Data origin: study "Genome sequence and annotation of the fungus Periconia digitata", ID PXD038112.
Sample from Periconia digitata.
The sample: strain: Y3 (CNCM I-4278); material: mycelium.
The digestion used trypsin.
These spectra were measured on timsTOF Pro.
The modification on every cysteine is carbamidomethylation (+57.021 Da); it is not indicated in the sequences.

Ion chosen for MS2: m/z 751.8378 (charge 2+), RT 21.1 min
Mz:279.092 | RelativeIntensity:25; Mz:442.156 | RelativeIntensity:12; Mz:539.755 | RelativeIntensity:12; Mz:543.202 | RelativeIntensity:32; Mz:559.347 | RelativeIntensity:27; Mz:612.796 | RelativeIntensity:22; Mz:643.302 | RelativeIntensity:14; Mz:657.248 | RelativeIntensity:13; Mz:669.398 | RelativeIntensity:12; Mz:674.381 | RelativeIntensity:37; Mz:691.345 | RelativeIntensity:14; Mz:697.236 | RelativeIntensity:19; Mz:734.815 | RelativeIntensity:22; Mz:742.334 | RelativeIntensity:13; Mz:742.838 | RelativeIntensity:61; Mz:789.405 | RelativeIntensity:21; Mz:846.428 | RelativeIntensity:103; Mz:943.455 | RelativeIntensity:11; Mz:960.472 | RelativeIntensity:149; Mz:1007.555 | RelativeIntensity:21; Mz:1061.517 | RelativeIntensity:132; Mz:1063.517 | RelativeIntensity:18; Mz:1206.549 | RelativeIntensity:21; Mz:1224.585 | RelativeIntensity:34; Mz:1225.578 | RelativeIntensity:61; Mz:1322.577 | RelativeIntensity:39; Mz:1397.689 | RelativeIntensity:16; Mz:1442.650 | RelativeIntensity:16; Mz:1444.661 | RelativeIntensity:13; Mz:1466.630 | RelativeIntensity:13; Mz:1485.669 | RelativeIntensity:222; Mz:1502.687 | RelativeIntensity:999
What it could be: {"YDYTNGDDATIVR": 0.99}
Chemical formula: C64H95N17O25
Share of listed intensity explained: 34%
From protein: Ubiquitin interaction motif protein (PDIGIT_LOCUS6448, A0A9W4XLZ1)
Residues: 579-591
Species: Periconia digitata
Observed mass: 1501.661 Da
Order taken from the database: Y1-D2, A9-R13
Fragment ions: 960.472 (y9) | 1061.517 (y10) | 846.428 (y8) | 742.838 (prec-H2O(2+)) | 1322.577 (y12-NH3) | 674.381 (y6) | 1224.585 (y11) | 543.202 (b4) | 559.347 (y5) | 279.092 (b2) | 612.796 (y11(2+)) | 1206.549 (y11-H2O) | 789.405 (y7) | 697.236 (b6-NH3) | 657.248 (b5) | 442.156 (b3) | 943.455 (y9-NH3)